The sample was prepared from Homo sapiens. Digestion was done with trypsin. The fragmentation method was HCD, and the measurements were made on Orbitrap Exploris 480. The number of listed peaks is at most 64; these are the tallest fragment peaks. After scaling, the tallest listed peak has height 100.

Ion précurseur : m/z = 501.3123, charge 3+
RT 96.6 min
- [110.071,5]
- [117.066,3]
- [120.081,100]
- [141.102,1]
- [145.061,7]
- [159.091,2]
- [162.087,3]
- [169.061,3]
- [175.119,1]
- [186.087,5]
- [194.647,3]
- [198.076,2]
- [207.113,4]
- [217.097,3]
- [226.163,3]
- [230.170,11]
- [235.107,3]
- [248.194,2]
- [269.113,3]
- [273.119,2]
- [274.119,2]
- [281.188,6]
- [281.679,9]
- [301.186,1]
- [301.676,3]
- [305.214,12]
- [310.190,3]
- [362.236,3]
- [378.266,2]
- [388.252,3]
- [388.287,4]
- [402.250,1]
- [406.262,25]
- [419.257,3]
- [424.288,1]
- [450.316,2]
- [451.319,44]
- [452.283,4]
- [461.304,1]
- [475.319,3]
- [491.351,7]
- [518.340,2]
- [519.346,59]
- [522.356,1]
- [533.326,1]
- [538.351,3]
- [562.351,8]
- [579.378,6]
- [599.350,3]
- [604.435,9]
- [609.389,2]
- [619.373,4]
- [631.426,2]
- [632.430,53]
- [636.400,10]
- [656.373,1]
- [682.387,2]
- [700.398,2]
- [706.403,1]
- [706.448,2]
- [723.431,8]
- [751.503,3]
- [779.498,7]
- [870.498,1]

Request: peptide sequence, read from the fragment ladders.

The neutral mass of the precursor (m/z 501.3123, 3+) is 1500.915 Da.

y series, C-terminal end first, starting from the mass of water plus a proton (19.018):
y1 451.319: +432.301 = K(+304.21)
y2 579.378: +128.059 = Q
y3 636.400: +57.022 = G
y4 723.431: +87.031 = S
y5 870.498: +147.067 = F
What remains between the final y ion and the whole peptide (MH+)? 631.42 = a gap of unknown composition

With a proton (1.007) as the starting point, the b ladder from the N-terminus reads:
b1 406.262: +405.255 = T with the terminal +304.21
b2 519.346: +113.084 = L/I
b3 632.430: +113.084 = L/I
b4 779.498: +147.068 = F

This spectrum was matched to (+304.21)-TLLFSGQK(+304.21), which has a computed mass of 1500.916 Da. The masses do not tell L from I, so that choice is not read from the ladders.

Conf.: 0.99
Peak assignments:
117.066  internal SG-CO
120.081  imm. F
145.061  internal SG
186.087  internal GQ
207.113  internal FS-CO
217.097  internal FS-H2O
226.163  y1(2+)
235.107  internal FS
273.119  internal SGQ
281.679  y2-NH3(2+)
305.214  intact tag
310.190  y3-NH3(2+)
378.266  a1
406.262  b1
451.319  y1
491.351  a2
519.346  b2
562.351  y2-NH3
579.378  y2
604.435  a3
619.373  y3-NH3
632.430  b3
636.400  y3
706.403  y4-NH3
723.431  y4
751.503  a4
779.498  b4
870.498  y5